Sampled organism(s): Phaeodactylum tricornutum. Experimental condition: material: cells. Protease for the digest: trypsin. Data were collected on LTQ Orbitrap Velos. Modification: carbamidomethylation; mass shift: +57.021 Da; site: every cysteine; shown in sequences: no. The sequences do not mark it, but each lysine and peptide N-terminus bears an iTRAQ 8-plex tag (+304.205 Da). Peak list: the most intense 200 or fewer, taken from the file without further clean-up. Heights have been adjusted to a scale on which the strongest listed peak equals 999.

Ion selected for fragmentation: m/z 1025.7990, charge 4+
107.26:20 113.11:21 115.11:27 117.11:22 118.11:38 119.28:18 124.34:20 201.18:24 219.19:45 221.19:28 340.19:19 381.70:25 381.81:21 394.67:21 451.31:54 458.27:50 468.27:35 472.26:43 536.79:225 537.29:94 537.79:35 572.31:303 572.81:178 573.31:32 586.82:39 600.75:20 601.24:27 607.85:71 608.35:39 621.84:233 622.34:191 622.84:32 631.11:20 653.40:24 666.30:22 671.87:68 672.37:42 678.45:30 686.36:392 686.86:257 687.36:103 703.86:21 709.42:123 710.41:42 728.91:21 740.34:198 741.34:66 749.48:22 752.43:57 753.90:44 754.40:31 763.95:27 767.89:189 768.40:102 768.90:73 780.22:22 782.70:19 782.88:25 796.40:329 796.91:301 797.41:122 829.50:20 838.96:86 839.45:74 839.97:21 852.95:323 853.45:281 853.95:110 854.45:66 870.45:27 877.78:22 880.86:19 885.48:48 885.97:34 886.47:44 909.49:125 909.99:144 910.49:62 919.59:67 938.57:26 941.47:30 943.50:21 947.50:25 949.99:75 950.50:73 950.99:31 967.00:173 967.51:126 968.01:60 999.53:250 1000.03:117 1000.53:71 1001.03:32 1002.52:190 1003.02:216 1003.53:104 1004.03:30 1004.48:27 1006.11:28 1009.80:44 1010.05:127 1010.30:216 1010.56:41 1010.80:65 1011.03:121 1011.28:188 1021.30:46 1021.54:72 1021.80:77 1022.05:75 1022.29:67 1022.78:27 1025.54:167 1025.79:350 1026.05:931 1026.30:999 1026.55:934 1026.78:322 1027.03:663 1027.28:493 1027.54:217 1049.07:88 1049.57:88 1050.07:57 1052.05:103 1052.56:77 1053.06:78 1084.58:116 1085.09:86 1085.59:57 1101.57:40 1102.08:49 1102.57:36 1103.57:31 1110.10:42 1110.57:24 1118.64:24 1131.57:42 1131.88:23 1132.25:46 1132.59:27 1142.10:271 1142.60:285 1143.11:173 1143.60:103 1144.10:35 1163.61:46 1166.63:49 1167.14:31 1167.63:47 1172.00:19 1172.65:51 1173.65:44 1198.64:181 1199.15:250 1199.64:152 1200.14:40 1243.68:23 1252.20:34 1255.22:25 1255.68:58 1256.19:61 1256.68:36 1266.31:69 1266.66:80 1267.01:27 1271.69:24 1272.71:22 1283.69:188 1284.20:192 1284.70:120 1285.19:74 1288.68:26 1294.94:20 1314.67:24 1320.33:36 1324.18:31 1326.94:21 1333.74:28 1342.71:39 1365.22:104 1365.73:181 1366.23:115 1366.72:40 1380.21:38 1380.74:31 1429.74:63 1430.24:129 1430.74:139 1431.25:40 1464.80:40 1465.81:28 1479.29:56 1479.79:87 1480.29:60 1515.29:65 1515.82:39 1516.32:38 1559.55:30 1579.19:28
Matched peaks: 686.36 is b9++; 796.40 is b11++; 852.95 is b12++; 572.31 is b7++; 796.91 is b11++ iso1; 1142.60 is y18++ iso1; 853.45 is b12++ iso1; 1142.10 is y18++; 686.86 is b9++ iso1; 999.53 is y15++; 1199.15 is y19++ iso1; 621.84 is b8++; 536.79 is b6++; 1010.30 is prec-CH4SO++++ iso2; 1003.02 is b15++ iso1; 740.34 is y6+; 1284.20 is y21++ iso1; 622.34 is b8++ iso1; 1002.52 is b15++; 767.89 is b10++; 1283.69 is y21++; 1198.64 is y19++; 1365.73 is y22++ iso1; 572.81 is b7++ iso1; 967.00 is b14++; 1143.11 is y18++ iso2; 1199.64 is y19++ iso2; 909.99 is b13++ iso1; 1430.74 is y23++ iso2; 1430.24 is y23++ iso1; 1010.05 is prec-CH4SO++++ iso1; 967.51 is b14++ iso1; 909.49 is b13++; 709.42 is b3+; 797.41 is b11++ iso2; 1284.70 is y21++ iso2; 1000.03 is y15++ iso1; 1084.58 is y17++; 1366.23 is y22++ iso2; 853.95 is b12++ iso2; 1365.22 is y22++; 1003.53 is b15++ iso2; 687.36 is b9++ iso2; 1143.60 is y18++ iso3; 1052.05 is b16++; 768.40 is b10++ iso1; 537.29 is b6++ iso1; 1049.07 is y16++; 1049.57 is y16++ iso1; 1479.79 is y24++ iso1; 1085.09 is y17++ iso1; 1021.80 is prec-NH3++++ iso1; 1022.05 is prec-NH3++++ iso2; 949.99 is y14++; 768.90 is b10++ iso2; 950.50 is y14++ iso1; 1021.54 is prec-NH3++++; 1000.53 is y15++ iso2; 671.87 is y9++; 1022.29 is prec-NH3++++ iso3; 854.45 is b12++ iso3; 1429.74 is y23++; 910.49 is b13++ iso2; 968.01 is b14++ iso2; 1480.29 is y24++ iso2; 1085.59 is y17++ iso2; 1050.07 is y16++ iso2; 1479.29 is y24++; 1172.65 is y7+; 885.48 is y13++; 1021.30 is prec-H2O++++; 1173.65 is y7+ iso1; 1009.80 is prec-CH4SO++++; 886.47 is y13++ iso2; 472.26 is b5++; 1110.10 is y18-CH4SO++; 672.37 is y9++ iso1; 1200.14 is y19++ iso3; 1366.72 is y22++ iso3; 1431.25 is y23++ iso3; 586.82 is y7++; 118.11 is tag reporter; 885.97 is y13++ iso1; 1001.03 is y15++ iso3; 573.31 is b7++ iso2; 622.84 is b8++ iso2; 950.99 is y14++ iso2; 1004.03 is b15++ iso3; 115.11 is tag reporter; 1271.69 is y8+; 1314.67 is b21-NH3++; 117.11 is tag reporter; 113.11 is tag reporter
Best hit: YLQPHEAVEYGLIDAVVENEALAVKPSFM[+15.9949]SR
Confidence: 99%
Elemental formula: C171[13C]14H291N45[15N]2O55S
Calculated monoisotopic mass: 4099.1550 Da
Mass error: +2.9 ppm
Intensity explained: 56%
Bond coverage: 19 of 30
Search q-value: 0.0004
Organism: Phaeodactylum tricornutum
Order taken from the database: Y1-Q3, P4-H5, N19-L22, P26-R31